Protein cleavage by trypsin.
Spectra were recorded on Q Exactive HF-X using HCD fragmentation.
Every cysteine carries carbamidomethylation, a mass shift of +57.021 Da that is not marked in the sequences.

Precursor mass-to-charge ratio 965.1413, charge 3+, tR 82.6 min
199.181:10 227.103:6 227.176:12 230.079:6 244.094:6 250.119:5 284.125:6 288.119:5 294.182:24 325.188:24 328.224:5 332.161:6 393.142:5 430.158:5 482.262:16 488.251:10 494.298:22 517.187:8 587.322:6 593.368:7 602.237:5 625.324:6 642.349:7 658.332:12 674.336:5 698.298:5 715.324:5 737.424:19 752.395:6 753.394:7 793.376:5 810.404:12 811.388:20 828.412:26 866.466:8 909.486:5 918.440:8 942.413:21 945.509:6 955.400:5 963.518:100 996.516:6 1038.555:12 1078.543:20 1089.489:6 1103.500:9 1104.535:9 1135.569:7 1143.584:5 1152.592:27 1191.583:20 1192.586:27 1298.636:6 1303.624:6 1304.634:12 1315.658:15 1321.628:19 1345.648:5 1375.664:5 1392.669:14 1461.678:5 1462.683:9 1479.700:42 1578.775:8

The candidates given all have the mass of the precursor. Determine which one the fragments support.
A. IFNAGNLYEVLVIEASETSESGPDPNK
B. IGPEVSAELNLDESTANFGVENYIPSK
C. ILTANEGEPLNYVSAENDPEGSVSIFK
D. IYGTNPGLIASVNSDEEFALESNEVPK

C, peptide ILTANEGEPLNYVSAENDPEGSVSIFK. Matched b and y ions stand at 0 for A, 1 for B, 20 for C and 0 for D.

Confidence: very high, 99%
Fragment matches:
a2 199.181
EP internal 227.103
b2 227.176
ND internal 230.079
NE internal 244.094
GEP internal 284.125
SAE internal 288.119
y2 294.182
PLN internal 325.188
b3 328.224
NEGE internal 430.158
y9^2 482.262
PLNY internal 488.251
y4 494.298
PLNYV internal 587.322
y5 593.368
b6-NH3 625.324
b6 642.349
y7 737.424
b8-H2O 810.404
b8-NH3 811.388
b8 828.412
y8 866.466
y9-H2O 945.509
y9 963.518
b10 1038.555
y10 1078.543
b11-NH3 1135.569
b11 1152.592
y11 1192.586
b12-NH3 1298.636
y12-H2O 1303.624
b12 1315.658
y12 1321.628
y13 1392.669
y14-H2O 1461.678
y14-NH3 1462.683
y14 1479.700
y15 1578.775